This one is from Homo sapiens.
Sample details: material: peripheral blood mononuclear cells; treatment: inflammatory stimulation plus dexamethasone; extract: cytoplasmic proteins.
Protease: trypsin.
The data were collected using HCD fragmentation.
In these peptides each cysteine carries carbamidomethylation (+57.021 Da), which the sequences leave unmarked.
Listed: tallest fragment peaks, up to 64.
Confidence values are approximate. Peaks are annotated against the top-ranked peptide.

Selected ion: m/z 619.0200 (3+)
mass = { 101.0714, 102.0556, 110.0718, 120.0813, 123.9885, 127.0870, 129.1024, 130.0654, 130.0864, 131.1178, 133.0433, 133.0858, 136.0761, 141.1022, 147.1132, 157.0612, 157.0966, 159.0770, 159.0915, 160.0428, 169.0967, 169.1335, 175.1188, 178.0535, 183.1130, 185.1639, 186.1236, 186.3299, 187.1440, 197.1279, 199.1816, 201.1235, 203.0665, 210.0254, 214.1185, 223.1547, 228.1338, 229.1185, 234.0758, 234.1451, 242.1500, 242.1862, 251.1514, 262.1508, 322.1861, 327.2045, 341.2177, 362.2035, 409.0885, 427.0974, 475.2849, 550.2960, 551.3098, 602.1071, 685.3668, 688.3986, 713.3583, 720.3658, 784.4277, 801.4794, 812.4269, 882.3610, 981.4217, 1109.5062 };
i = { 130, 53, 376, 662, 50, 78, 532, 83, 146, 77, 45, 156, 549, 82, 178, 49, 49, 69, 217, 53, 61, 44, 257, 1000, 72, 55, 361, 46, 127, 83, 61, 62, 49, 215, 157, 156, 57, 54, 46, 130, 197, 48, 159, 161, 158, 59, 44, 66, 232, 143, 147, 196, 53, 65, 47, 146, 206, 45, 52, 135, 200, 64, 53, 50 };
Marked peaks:
y1 147.1132
y2 234.1451
y3 362.2035
y4 475.2849
y6 688.3986
y7 801.4794
b2 251.1514
b3 322.1861
b5 550.2960
b6 713.3583
b7 812.4269
y1-H2O 129.1024
y1-NH3 130.0864
a2 223.1547
a6 685.3668
a7 784.4277
internal VLQ 341.2177
Q immonium 101.0714
H immonium 110.0718
Y immonium 136.0761
Call: HIALDYVLQINVLQSK via the M+1 peak, probable, 90%
Mods: none
Elemental formula: C85H140N22O24
Calculated mass: 1853.0411 Da
Intensity explained: 40%
Taxon: Homo sapiens